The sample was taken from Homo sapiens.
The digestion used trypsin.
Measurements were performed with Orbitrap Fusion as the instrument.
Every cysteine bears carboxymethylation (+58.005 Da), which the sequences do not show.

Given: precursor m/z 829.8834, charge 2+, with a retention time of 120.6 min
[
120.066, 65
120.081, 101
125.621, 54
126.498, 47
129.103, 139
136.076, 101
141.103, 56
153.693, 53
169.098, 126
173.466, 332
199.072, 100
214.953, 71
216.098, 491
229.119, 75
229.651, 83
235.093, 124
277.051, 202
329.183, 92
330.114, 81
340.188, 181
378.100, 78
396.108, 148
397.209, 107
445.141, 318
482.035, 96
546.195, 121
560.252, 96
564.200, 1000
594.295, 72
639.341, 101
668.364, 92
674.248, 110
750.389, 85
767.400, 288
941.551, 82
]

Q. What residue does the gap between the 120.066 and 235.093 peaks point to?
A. Delta = 115.027; match: aspartate (D) (residue mass 115.027).

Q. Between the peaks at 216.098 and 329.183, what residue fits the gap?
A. The gap comes to 113.085. The residue that fits is leucine or isoleucine (L/I), residue mass 113.084.

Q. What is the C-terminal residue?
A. T (threonine).

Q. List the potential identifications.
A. SQLPLEGLEQPACDT (confidence 99%)

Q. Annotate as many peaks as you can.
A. 120.066 is y1+, 235.093 is y2+, 396.108 is y3+, 564.200 is y5+, 216.098 is b2+, 329.183 is b3+, 668.364 is b6+, 378.100 is y3-H2O+, 674.248 is y6-H2O+, 199.072 is b2-NH3+, 141.103 is int PA-CO, 169.098 is int PA, 277.051 is int CD, 330.114 is int PAC, 340.188 is int PLE, 397.209 is int PLEG, 445.141 is int PACD